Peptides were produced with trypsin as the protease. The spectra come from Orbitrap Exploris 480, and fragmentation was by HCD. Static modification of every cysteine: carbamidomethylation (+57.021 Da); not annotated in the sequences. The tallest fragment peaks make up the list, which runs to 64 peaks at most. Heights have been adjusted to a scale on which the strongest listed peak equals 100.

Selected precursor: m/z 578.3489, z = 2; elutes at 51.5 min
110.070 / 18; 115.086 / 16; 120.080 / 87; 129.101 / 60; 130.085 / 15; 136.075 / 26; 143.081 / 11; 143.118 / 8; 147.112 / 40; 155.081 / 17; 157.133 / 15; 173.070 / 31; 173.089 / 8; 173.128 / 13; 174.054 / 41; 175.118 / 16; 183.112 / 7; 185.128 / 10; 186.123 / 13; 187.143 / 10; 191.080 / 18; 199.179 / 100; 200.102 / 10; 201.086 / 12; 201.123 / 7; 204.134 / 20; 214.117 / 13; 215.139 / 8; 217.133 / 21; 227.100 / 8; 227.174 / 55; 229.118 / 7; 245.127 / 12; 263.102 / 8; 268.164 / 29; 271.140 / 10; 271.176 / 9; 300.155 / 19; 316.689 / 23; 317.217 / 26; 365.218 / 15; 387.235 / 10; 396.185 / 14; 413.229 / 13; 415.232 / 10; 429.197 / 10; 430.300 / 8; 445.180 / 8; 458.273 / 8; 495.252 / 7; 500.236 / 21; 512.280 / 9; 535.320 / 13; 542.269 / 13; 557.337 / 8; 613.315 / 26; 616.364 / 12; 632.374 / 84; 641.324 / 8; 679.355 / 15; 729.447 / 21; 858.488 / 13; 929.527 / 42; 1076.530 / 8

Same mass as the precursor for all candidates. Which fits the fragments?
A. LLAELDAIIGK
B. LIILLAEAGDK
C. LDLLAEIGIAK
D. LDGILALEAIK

Candidate A, LLAELDAIIGK.

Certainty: near certain, 99%
Marked peaks:
| m/z | ion |
|---|---|
| 129.101 | y1-18 |
| 130.085 | y1-17 |
| 147.112 | y1 |
| 186.123 | y2-18 |
| 199.179 | a2 |
| 204.134 | y2 |
| 227.174 | b2 |
| 300.155 | int LDA |
| 317.217 | y3 |
| 429.197 | int AELD |
| 430.300 | y4 |
| 616.364 | y6 |
| 729.447 | y7 |
| 858.488 | y8 |
| 929.527 | y9 |